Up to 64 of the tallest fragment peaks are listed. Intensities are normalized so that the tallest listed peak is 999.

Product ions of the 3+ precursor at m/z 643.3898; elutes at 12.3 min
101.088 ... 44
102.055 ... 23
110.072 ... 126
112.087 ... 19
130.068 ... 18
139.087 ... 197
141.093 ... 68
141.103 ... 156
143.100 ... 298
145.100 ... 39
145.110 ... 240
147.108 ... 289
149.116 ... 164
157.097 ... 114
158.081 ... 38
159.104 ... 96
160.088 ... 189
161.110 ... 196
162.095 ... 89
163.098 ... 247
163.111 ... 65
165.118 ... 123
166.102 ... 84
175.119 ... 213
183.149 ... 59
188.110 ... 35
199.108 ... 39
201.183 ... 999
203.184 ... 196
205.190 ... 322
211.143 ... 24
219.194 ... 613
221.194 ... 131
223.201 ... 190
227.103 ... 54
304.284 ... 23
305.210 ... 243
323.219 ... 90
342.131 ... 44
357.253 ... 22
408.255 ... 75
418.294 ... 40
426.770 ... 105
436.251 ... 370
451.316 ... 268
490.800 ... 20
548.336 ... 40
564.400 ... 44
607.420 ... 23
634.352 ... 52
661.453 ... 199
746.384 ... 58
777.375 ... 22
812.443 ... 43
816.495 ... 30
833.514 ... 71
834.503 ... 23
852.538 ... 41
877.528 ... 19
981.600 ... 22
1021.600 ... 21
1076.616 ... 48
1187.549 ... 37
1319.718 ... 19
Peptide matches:
* (+304.21)-K(+304.21)DGAASEPLK(+304.21) (probable)
Modified residues: an iTRAQ 8-plex tag on the N-terminus, an iTRAQ 8-plex tag on K1 and an iTRAQ 8-plex tag on K10 | Formula: C64[13C]21H146N21[15N]3O25 | Calculated monoisotopic mass: 1927.1507 Da | Error: -1.6 ppm | Share of listed intensity explained: 13% | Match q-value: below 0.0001 | Source protein: Si:ch211-137a8.4 (A0A3Q1GQ58)
Peak labels: 102.055 = imm E; 305.210 = cleaved tag; 426.770 = b(2)++; 451.316 = y(1); 490.800 = b(4)++; 564.400 = y(2); 634.352 = b(7)++; 661.453 = y(3); 852.538 = b(2); 877.528 = y(5); 1076.616 = y(8)

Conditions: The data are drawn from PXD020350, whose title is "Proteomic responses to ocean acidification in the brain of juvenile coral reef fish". Sample source (organism): Acanthochromis polyacanthus. Sample conditions: material: whole brain; time: juvenile, 5 weeks old; extract: protein, tryptic peptides, SCX fractionated; mixed channels: control and elevated CO2 (short-term, long-term, inter-generational) for sensitive and tolerant parental phenotypes. Protease for the digest: trypsin. The instrument used was Q Exactive HF.